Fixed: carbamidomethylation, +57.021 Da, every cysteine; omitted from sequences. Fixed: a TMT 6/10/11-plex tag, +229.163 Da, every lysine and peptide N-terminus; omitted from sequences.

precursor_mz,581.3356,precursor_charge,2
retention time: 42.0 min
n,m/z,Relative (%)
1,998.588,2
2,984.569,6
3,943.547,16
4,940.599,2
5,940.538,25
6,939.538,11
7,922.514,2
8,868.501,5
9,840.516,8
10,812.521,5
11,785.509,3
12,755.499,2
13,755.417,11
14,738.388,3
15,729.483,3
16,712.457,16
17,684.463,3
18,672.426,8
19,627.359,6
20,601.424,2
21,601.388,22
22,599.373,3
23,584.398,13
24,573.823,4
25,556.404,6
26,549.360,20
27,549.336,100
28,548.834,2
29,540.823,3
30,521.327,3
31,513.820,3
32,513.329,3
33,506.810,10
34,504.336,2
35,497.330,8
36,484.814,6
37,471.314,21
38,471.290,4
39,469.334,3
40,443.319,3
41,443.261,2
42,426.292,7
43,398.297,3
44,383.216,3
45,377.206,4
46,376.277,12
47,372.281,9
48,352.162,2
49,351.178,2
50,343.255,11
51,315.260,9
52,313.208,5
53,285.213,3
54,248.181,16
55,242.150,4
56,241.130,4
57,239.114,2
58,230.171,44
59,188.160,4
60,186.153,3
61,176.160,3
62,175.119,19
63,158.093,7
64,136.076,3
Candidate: LQLQQM[+15.9949]R (confident, 99%)
PTMs: oxidation on M6
Elemental formula: C46[13C]4H89N14[15N]O14S
Calculated mass: 1160.6539 Da
Matched intensity: 51%
Bond coverage: 6 of 6
Fragment annotation: {"y1-NH3": 158.093, "y1": 175.119, "tag ion": 230.171, "a1": 315.260, "b1": 343.255, "a2": 443.319, "b2": 471.314, "precursor-CH4SO++": 549.336, "a3": 556.404, "b3": 584.398, "y5-CH4SO": 627.359, "a4": 684.463, "b4": 712.457, "y6-CH4SO": 755.417, "a5": 812.521, "b5": 840.516}

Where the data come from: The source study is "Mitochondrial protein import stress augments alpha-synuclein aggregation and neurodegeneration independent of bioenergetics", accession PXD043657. Species sampled: Mus musculus. Conditions of this sample: material: spinal cord, Triton X-100 insoluble fraction; extract: 0.5% Triton X-100 insoluble fraction. Proteins were subjected to digestion with trypsin. Spectra were acquired on Orbitrap Fusion Lumos.